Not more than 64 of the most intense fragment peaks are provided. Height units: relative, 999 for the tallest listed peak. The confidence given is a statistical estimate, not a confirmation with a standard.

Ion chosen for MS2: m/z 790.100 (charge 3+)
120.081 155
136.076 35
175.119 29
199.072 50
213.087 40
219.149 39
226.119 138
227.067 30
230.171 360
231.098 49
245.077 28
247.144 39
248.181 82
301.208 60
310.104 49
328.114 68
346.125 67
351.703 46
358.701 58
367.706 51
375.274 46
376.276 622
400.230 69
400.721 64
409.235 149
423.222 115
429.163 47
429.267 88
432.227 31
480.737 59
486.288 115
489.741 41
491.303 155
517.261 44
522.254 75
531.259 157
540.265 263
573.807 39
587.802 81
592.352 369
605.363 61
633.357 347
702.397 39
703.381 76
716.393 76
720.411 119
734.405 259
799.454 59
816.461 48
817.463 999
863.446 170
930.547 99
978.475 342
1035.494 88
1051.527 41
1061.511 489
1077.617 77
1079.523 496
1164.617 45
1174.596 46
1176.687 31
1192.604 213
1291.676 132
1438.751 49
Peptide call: (tmt)-AQGFTEDTIVFLPQTDK(tmt), probability 99%
Intensity explained: 83% | Bond coverage: 16 of 16 | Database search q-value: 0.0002 | Protein: Prostaglandin-H2 D-isomerase (PTGDS, P41222) | Organism: Homo sapiens | Precursor neutral mass: 2367.278 Da | Order not shown by the fragments: none
Marked peaks:
immonium F: 120.081
internal TE-H2O: 213.087
internal VF-CO: 219.149
internal PQ: 226.119
internal ED-H2O: 227.067
cleaved tag: 230.171
internal TE: 231.098
internal ED: 245.077
internal VF: 247.144
b1: 301.208
internal TED-H2O: 328.114
internal TED: 346.125
y4-H2O 2+: 351.703
y1: 376.276
y5-H2O 2+: 400.230
y5-NH3 2+: 400.721
y5 2+: 409.235
b2: 429.267
b3: 486.288
y2: 491.303
y3: 592.352
a4: 605.363
b4: 633.357
y4-H2O: 702.397
y4-NH3: 703.381
b5-H2O: 716.393
y4: 720.411
b5: 734.405
y5-H2O: 799.454
y5: 817.463
b6: 863.446
y6: 930.547
b7: 978.475
a8: 1051.527
b8-H2O: 1061.511
y7: 1077.617
b8: 1079.523
a9: 1164.617
b9-H2O: 1174.596
y8: 1176.687
b9: 1192.604
b10: 1291.676
b11: 1438.751

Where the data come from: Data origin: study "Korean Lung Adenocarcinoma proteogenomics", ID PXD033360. The material is from Homo sapiens. Conditions of this sample: material: lung tissue; clinical group: never-smoker lung adenocarcinoma without EGFR or ALK alteration; extract: tryptic peptides, high-pH reversed-phase fraction, global proteome; fraction: 16. Digested with trypsin. The measurements used Q Exactive as the mass spectrometer and HCD for fragmentation.